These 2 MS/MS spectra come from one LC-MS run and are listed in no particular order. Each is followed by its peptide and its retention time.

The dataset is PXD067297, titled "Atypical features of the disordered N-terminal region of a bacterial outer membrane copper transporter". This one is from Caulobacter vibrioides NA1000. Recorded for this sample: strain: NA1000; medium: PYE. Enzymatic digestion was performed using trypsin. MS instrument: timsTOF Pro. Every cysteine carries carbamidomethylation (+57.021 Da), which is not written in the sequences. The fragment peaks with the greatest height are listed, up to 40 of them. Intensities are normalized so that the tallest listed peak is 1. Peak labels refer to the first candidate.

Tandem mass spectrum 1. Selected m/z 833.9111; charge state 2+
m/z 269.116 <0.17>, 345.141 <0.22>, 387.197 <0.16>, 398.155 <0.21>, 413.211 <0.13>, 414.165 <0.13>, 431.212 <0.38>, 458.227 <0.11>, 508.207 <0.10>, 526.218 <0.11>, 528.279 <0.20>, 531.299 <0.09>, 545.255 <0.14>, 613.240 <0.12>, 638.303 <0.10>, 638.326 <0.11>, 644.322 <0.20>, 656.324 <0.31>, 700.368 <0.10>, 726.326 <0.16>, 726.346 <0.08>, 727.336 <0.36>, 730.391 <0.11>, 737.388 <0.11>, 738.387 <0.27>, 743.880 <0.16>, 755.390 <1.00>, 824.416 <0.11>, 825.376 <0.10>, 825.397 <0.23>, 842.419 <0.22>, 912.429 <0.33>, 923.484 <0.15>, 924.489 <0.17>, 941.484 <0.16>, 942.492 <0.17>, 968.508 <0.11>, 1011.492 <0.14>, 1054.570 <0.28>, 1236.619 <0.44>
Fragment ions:
269.116 y_2+
398.155 y_3+
526.218 y_4+
613.240 y_5+
726.326 y_6+
825.397 y_7+
912.429 y_8+
1011.492 y_9+
1236.619 y_12+
431.212 b_4+
656.324 b_7+
755.390 b_8+
842.419 b_9+
941.484 b_10+
1054.570 b_11+
508.207 y_4-H2O+
413.211 b_4-H2O+
638.303 b_7-H2O+
737.388 b_8-H2O+
824.416 b_9-H2O+
923.484 b_10-H2O+
345.141 internal-SQE
924.489 b_10-H2O+ 13C
942.492 b_10+ 13C
Suggested sequence: LSETPGAVSVISQESY 99%
RT (min): 37.2

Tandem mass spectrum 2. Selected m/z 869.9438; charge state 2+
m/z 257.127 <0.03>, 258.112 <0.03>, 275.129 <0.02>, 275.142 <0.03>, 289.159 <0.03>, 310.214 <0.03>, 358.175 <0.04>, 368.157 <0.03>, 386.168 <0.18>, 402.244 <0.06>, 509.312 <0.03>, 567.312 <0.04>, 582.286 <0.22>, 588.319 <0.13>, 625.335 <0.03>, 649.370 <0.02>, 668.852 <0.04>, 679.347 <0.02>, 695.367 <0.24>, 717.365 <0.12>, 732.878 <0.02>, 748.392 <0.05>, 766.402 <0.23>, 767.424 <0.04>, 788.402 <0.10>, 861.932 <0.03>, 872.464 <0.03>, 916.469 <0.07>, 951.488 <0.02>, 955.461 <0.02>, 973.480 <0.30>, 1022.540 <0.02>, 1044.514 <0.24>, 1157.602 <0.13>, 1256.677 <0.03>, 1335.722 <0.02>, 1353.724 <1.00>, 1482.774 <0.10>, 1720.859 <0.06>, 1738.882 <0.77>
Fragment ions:
289.159 y_2+
402.244 y_3+
588.319 y_4+
717.365 y_5+
788.402 y_6+
916.469 y_7+
973.480 y_8+
1044.514 y_9+
1157.602 y_10+
1256.677 y_11+
1353.724 y_12+
258.112 b_3+
386.168 b_4+
582.286 b_6+
695.367 b_7+
766.402 b_8+
951.488 b_10+
1022.540 b_11+
668.852 y_12-NH3++
732.878 y_13-NH3++
368.157 b_4-H2O+
748.392 b_8-H2O+
1738.882 prec+
Suggested sequence: ADAQPVLAGQAQ(deam)WLNR 99%
RT (min): 36.3